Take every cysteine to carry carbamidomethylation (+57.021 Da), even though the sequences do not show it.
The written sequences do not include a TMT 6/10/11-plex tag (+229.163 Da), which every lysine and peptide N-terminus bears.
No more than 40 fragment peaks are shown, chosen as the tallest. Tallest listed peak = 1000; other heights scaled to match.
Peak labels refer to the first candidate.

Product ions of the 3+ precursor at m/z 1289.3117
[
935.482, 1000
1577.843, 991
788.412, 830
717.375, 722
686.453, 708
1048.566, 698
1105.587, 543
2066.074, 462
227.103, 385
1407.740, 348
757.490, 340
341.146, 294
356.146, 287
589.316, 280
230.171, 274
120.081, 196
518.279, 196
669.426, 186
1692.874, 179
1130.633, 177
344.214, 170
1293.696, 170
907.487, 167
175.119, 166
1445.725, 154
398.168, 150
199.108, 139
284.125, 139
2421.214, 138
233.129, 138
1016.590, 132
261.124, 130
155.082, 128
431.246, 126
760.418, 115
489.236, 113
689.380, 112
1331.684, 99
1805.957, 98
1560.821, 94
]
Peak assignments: 120.081 (F immonium), 155.082 (int. GP), 175.119 (y1+), 199.108 (int. PE-CO), 227.103 (int. PE), 230.171 (cleaved tag), 233.129 (int. PY-CO), 261.124 (int. PY), 284.125 (int. GPE), 341.146 (int. PEN), 344.214 (b1+), 356.146 (int. PEE), 398.168 (int. GPEN), 431.246 (b2+), 489.236 (int. PYLD), 518.279 (b3+), 589.316 (b4+), 669.426 (y4-NH3+), 686.453 (y4+), 689.380 (a5+), 717.375 (b5+), 757.490 (y5+), 760.418 (a6+), 788.412 (b6+), 907.487 (a7+), 935.482 (b7+), 1016.590 (y7+), 1048.566 (b8+), 1105.587 (b9+), 1130.633 (y8+), 1293.696 (y9+), 1331.684 (b11+), 1407.740 (y10+), 1445.725 (b12+), 1560.821 (y12-NH3+), 1577.843 (y12+), 1692.874 (y13+), 1805.957 (y14+), 2066.074 (y16+), 2421.214 (y19+)
Sequence: NSSAQAFLGPENPEEPYLDGINYNCVAPGKR
Est. probability: 99%
Modified residues: only the fixed ones; Elemental formula: C164[13C]8H263N43[15N]2O54S; Precursor mass error: -0.4 ppm; Share of listed intensity explained: 100%; Bond coverage: 22 of 30; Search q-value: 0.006; Source protein: Structural maintenance of chromosomes protein 1A (SMC1A, Q14683); Location: 1091-1121; Species: Homo sapiens; Order taken from the database: P10-E11, P13-E15, P16-Y17, G20-I21, C25-V26, P28-K30

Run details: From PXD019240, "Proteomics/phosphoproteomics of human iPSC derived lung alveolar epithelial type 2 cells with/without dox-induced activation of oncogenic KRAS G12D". Biological source: Homo sapiens. Sample conditions: strain: iPSC line with NKX2-1 GFP and SFTPC tdTomato reporters; material: iPSC-derived alveolar epithelial type 2 cells; genotype: doxycycline-inducible KRAS G12D in AAVS1; extract: whole proteome; tmt mix: doxycycline vs vehicle. Peptides were generated by digestion with trypsin. MS/MS acquired on Q Exactive HF-X. Fragments with a clear isotope pattern were recalculated as singly charged ions.